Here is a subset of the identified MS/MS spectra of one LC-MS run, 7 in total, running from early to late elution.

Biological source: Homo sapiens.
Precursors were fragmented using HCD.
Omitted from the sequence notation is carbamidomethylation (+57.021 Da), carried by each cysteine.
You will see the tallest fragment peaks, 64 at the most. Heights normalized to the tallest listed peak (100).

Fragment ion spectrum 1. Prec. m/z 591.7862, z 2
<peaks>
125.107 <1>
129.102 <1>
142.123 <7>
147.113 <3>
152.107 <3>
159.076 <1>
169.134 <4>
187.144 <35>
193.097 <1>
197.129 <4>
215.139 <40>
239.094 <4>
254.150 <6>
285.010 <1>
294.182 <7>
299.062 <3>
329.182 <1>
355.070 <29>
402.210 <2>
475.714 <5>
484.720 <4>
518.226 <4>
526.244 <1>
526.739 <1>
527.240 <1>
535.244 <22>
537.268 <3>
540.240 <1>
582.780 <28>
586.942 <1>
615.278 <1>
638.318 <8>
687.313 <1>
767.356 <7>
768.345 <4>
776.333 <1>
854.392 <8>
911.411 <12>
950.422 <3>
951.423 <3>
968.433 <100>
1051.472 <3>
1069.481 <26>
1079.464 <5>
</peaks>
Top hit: LTGGSETNEFK
Conf.: 0.99
Elemental formula: C50H79N13O20 | Order not fixed by the main ion series: N8-E9
Fragment matches: 129.102 -> y1-H2O, 147.113 -> y1, 159.076 -> internal-TG, 187.144 -> a2, 197.129 -> b2-H2O, 215.139 -> b2, 254.150 -> b3-H2O, 294.182 -> y2, 329.182 -> b4, 475.714 -> y9-H2O++, 484.720 -> y9++, 526.244 -> y10-H2O++, 535.244 -> y10++, 537.268 -> y4, 582.780 -> prec-H2O++, 638.318 -> y5, 767.356 -> y6, 854.392 -> y7, 911.411 -> y8, 950.422 -> y9-H2O, 951.423 -> y9-H2O iso1, 968.433 -> y9, 1051.472 -> y10-H2O, 1069.481 -> y10

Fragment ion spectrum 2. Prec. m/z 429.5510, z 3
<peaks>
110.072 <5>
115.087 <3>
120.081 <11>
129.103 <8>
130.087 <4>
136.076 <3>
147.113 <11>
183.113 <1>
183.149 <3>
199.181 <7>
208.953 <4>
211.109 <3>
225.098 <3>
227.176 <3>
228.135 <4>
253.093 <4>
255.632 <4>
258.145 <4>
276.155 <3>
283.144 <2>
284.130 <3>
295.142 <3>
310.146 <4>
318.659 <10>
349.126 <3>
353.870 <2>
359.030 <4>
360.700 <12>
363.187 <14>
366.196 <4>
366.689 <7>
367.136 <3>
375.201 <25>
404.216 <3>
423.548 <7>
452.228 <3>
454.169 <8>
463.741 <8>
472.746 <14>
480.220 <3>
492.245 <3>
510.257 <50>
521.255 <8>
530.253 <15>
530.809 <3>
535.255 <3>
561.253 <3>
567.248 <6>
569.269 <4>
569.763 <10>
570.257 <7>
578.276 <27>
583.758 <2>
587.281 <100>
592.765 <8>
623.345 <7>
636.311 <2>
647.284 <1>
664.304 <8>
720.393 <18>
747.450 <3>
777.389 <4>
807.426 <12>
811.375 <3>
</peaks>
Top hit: INDHSPIFSEK
Conf.: 0.99
Elemental formula: C57H87N15O19 | Order not fixed by the main ion series: none
Fragment matches: 110.072 -> imm H, 120.081 -> imm F, 129.103 -> y1-H2O, 130.087 -> y1-NH3, 147.113 -> y1, 211.109 -> b2-NH3, 225.098 -> internal-HS, 228.135 -> b2, 253.093 -> internal-DH, 255.632 -> y4++, 258.145 -> y2-H2O, 276.155 -> y2, 284.130 -> b5++, 360.700 -> y6++, 363.187 -> y3, 367.136 -> internal-NDH, 404.216 -> y7++, 423.548 -> prec-H2O+++, 452.228 -> a4, 454.169 -> internal-NDHS, 463.741 -> y8-H2O++, 472.746 -> y8++, 480.220 -> b4, 492.245 -> y4-H2O, 510.257 -> y4, 521.255 -> y9-H2O++, 530.253 -> y9++, 567.248 -> b5, 578.276 -> y10-H2O++, 587.281 -> y10++, 623.345 -> y5, 636.311 -> a6, 647.284 -> b6-NH3, 664.304 -> b6, 720.393 -> y6, 777.389 -> b7, 807.426 -> y7

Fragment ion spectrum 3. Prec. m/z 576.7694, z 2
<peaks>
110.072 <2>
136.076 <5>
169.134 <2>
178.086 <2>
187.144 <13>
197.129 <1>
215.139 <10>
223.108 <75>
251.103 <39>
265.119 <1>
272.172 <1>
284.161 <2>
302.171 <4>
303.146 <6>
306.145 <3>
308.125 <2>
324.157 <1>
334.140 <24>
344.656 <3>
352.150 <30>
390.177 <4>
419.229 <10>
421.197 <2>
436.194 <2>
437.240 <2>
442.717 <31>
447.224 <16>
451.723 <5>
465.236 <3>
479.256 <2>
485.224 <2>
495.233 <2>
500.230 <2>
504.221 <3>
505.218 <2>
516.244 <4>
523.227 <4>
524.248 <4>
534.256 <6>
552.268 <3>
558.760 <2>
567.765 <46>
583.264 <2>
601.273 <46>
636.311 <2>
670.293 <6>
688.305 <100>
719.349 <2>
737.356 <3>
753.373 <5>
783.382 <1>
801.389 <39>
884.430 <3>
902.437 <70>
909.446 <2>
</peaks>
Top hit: SYTISPNSHF
Conf.: 0.99
Elemental formula: C52H73N13O17 | Order not fixed by the main ion series: S1-Y2, H9-F10
Fragment matches: 110.072 -> imm H, 136.076 -> imm Y, 187.144 -> internal-TI-CO, 197.129 -> internal-TI-H2O, 215.139 -> internal-TI, 223.108 -> a2, 251.103 -> b2, 265.119 -> internal-YT, 284.161 -> internal-TIS-H2O, 302.171 -> internal-TIS, 303.146 -> y2, 324.157 -> a3, 334.140 -> b3-H2O, 344.656 -> y6++, 352.150 -> b3, 390.177 -> y3, 436.194 -> internal-PNSH, 437.240 -> a4, 442.717 -> y8-H2O++, 447.224 -> b4-H2O, 451.723 -> y8++, 465.236 -> b4, 485.224 -> b9-H2O++, 504.221 -> y4, 524.248 -> y9-H2O++, 534.256 -> b5-H2O, 552.268 -> b5, 567.765 -> prec-H2O++, 583.264 -> y5-H2O, 601.273 -> y5, 670.293 -> y6-H2O, 688.305 -> y6, 783.382 -> y7-H2O, 801.389 -> y7, 884.430 -> y8-H2O, 902.437 -> y8

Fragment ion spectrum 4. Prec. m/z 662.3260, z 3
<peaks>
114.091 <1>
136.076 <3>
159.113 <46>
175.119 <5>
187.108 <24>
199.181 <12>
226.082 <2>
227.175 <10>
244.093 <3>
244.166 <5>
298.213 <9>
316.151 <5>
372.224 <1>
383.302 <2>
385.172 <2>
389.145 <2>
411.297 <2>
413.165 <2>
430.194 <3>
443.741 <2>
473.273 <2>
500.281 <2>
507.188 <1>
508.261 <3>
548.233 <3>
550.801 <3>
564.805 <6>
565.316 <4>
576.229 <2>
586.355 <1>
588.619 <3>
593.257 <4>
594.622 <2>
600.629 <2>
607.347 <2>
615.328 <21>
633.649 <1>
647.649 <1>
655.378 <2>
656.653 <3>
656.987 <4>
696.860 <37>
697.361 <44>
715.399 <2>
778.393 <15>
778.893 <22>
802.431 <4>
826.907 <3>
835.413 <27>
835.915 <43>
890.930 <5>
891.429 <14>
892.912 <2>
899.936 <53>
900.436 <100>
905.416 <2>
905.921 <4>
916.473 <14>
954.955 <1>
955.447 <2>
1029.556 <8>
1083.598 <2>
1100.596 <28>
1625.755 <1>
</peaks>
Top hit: SVENYYTLETERPLDR
Conf.: 0.99
Elemental formula: C86H133N23O31 | Order not fixed by the main ion series: S1-V2, T10-R12, P13-D15
Fragment matches: 136.076 -> imm Y, 159.113 -> a2, 175.119 -> y1, 187.108 -> b2, 226.082 -> internal-EN-H2O, 244.093 -> internal-EN, 316.151 -> b3, 413.165 -> b4-NH3, 430.194 -> b4, 443.741 -> y7++, 500.281 -> y4, 508.261 -> y8++, 564.805 -> y9++, 576.229 -> b5-NH3, 593.257 -> b5, 615.328 -> y10++, 656.653 -> prec-NH3+++, 656.987 -> prec-NH3+++ iso1, 696.860 -> y11++, 697.361 -> y11++ iso1, 778.393 -> y12++, 778.893 -> y12++ iso1, 826.907 -> y13-NH3++, 835.413 -> y13++, 835.915 -> y13++ iso1, 890.930 -> y14-H2O++, 891.429 -> y14-NH3++, 899.936 -> y14++, 900.436 -> y14++ iso1, 905.921 -> b15++

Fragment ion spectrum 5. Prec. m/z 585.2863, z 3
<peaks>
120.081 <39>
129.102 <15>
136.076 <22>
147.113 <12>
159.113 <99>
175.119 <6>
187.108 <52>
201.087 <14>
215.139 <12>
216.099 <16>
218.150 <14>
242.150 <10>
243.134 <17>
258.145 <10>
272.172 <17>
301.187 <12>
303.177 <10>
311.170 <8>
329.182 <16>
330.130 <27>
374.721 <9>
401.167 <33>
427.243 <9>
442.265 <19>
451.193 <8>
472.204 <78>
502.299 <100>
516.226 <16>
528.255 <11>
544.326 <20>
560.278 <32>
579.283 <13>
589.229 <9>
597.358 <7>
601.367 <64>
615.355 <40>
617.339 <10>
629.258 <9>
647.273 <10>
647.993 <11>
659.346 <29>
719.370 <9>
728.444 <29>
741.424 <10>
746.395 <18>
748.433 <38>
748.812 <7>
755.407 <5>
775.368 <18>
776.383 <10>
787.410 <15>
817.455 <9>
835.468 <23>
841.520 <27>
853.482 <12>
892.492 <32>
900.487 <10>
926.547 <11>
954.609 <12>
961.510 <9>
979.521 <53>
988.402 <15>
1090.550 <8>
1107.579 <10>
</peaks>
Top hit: SVAEEMQSGSFVGNLAK
Conf.: 0.99
Elemental formula: C74H120N20O27S | Order not fixed by the main ion series: S1-V2, G13-L15
Fragment matches: 120.081 -> imm F, 129.102 -> y1-H2O, 147.113 -> y1, 159.113 -> a2, 187.108 -> b2, 201.087 -> internal-AE, 216.099 -> internal-QS, 218.150 -> y2, 258.145 -> b3, 301.187 -> y6++, 330.130 -> internal-AEE, 374.721 -> y7++, 502.299 -> y5, 516.226 -> b5, 579.283 -> prec-H2O+++, 601.367 -> y6, 629.258 -> b6-H2O, 647.273 -> b6, 748.433 -> y7, 775.368 -> y15-H2O++, 817.455 -> y8-H2O, 835.468 -> y8, 892.492 -> y9, 961.510 -> y10-H2O, 979.521 -> y10, 988.402 -> b10-H2O, 1090.550 -> y11-NH3, 1107.579 -> y11

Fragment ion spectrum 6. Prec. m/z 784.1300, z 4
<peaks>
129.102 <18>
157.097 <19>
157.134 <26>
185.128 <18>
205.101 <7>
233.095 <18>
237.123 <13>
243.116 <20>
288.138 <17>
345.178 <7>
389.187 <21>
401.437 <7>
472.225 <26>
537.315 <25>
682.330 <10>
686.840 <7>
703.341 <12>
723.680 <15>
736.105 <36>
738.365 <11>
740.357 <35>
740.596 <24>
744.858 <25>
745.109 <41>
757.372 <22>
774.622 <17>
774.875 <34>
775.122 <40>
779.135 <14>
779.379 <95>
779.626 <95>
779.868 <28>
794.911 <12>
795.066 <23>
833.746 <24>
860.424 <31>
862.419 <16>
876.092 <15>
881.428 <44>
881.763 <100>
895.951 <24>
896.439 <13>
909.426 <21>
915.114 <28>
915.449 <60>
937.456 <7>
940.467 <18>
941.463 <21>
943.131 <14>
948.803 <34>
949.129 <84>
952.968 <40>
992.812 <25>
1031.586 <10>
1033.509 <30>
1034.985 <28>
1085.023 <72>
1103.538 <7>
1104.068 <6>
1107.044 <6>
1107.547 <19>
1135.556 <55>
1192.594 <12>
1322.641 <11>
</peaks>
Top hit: ATTDTYKAITYNAMLAETSTVFHQNDVK
Conf.: 0.90
Elemental formula: C137H213N35O47S | Order not fixed by the main ion series: A1-T5, Y6-I9, T10-Y11, A16-F22, H23-K28
Fragment matches: 129.102 -> y1-H2O, 723.680 -> y19+++, 738.365 -> y13++, 740.357 -> y6, 779.626 -> prec-H2O++++, 779.868 -> prec-NH3++++, 794.911 -> y14++, 860.424 -> y15++, 895.951 -> y16++, 952.968 -> y17++, 1085.023 -> y19++, 1322.641 -> y23++

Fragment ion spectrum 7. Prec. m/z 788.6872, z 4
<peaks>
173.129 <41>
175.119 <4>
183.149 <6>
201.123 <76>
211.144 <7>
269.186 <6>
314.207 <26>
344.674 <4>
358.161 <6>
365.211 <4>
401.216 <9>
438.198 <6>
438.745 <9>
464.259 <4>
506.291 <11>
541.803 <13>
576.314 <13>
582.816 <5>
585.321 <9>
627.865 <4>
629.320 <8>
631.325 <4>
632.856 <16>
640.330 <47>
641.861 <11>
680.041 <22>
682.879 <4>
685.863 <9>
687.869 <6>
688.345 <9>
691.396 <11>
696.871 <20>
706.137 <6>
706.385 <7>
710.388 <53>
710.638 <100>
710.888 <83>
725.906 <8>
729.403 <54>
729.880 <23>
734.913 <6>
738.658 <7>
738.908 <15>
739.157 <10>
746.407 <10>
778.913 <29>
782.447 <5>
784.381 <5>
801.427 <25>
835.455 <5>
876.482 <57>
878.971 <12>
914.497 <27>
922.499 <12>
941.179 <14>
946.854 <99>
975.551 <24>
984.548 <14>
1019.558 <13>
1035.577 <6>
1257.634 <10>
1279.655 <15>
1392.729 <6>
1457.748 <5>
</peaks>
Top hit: SLLPPQDLHLPLASLVSINTDNGHLFALR
Conf.: 0.90
Elemental formula: C143H231N39O41 | Order not fixed by the main ion series: S1-L2, P4-L10, P11-L12, N19-D21, N22-L28
Fragment matches: 173.129 -> a2, 175.119 -> y1, 201.123 -> b2, 314.207 -> b3, 438.198 -> internal-PPQD, 464.259 -> y8++, 629.320 -> y11++, 680.041 -> y19+++, 685.863 -> y12++, 688.345 -> internal-PPQDLH, 710.388 -> y26++++, 710.638 -> y26++++ iso1, 710.888 -> y26++++ iso2, 738.658 -> y27++++, 738.908 -> y27++++ iso1, 739.157 -> y27++++ iso2, 778.913 -> y14++, 835.455 -> y15++, 878.971 -> y16++, 914.497 -> y17++, 946.854 -> y26+++, 984.548 -> y27+++, 1019.558 -> y19++, 1257.634 -> y11, 1457.748 -> y13